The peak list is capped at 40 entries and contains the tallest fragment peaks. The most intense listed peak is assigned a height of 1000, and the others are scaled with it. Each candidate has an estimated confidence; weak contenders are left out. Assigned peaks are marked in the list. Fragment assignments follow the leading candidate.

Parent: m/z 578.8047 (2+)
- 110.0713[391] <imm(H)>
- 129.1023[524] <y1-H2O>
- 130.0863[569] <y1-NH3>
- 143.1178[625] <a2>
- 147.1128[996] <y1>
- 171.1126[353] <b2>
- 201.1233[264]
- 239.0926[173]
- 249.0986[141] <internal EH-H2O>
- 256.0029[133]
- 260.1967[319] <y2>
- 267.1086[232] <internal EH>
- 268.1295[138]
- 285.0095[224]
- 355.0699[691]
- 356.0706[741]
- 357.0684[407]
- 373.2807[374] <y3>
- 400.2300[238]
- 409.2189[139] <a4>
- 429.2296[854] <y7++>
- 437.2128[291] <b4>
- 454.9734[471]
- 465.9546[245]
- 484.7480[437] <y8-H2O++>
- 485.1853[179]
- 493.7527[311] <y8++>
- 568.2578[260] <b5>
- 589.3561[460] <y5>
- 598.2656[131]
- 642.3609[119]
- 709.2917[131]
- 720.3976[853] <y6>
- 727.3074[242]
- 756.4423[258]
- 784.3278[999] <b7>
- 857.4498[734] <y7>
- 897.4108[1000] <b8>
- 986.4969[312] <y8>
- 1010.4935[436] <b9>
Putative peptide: GLEHMTDLLK
Estimated confidence: 99%
Formula: C50H85N13O16S | Bond coverage: 7 of 9 | From protein: Ankyrin repeat, SAM and basic leucine zipper domain-containing protein 1 (ASZ1, Q8WWH4) | Precursor neutral mass: 1155.595 Da

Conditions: Sample from Homo sapiens. MS2 fragmentation method: HCD.